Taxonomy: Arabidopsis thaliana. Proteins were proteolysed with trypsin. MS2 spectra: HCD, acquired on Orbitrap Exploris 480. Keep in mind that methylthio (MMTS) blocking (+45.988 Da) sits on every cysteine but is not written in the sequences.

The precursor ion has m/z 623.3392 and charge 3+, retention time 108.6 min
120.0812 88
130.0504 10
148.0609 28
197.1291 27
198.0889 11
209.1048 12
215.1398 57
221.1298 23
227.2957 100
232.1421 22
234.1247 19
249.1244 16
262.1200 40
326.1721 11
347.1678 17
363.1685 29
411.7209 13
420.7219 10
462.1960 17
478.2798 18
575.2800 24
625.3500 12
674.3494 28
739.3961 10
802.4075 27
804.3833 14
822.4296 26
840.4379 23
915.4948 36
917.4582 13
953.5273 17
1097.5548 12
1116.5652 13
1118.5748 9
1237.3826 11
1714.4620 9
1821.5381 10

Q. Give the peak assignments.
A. 120.0812 [imm. F]; 197.1291 [int TL-H2O]; 209.1048 [b2]; 215.1398 [int TL]; 232.1421 [y2]; 234.1247 [int FN-CO]; 262.1200 [int FN]; 347.1678 [y3]; 363.1685 [int FNT]; 411.7209 [b8-H2O^2+]; 420.7219 [b8^2+]; 462.1960 [y4]; 478.2798 [b5]; 575.2800 [y5]; 625.3500 [b6]; 674.3494 [y6]; 739.3961 [b7]; 802.4075 [y7]; 822.4296 [b8-H2O]; 840.4379 [b8]; 915.4948 [y8]; 953.5273 [b9]

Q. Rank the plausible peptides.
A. AHVAVFNTLLQVLDDGR (confidence 99%)

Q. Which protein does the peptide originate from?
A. Chaperone protein ClpB1 (CLPB1, P42730), residues 683 to 699 (shared; other genes: 1).

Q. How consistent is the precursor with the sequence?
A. Against the calculated m/z of 623.3390, the error is +0.3 ppm.

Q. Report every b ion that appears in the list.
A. b2, b5, b6, b7, b8 and b9.

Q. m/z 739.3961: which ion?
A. mz=739.3961; ion=b7; description=the first 7 residues (AHVAVFN), charge 1+